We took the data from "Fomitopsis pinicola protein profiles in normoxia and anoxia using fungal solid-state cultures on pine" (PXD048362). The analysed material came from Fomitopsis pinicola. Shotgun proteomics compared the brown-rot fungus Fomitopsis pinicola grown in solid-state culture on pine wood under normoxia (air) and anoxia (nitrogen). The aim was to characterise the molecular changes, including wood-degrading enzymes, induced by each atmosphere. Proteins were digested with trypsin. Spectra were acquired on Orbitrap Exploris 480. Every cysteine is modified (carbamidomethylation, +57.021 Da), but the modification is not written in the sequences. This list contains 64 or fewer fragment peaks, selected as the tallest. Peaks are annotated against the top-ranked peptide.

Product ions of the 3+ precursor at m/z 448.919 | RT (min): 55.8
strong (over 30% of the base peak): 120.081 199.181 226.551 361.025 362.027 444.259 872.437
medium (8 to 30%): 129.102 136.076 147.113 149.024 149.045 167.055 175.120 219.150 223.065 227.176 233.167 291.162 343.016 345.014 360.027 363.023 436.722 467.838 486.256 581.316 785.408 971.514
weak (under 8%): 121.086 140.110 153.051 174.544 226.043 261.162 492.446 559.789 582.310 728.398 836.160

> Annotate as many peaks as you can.
175.120: y1
444.259: y4
581.316: y5
291.162: y5^2
785.408: y7
872.437: y8
436.722: y8^2
971.514: y9
486.256: y9^2
559.789: y10^2
227.176: b2
199.181: a2
233.167: LF-CO internal
261.162: LF internal
120.081: F immonium
121.086: F immonium+i

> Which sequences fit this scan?
ILFVSGFHPATR (high)

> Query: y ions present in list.
y1, y4, y5, y7, y8, y9 and y10.

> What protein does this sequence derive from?
RRM domain-containing protein (FOMPIDRAFT_1024438, S8E249, Fomitopsis schrenkii), residues 4 to 15.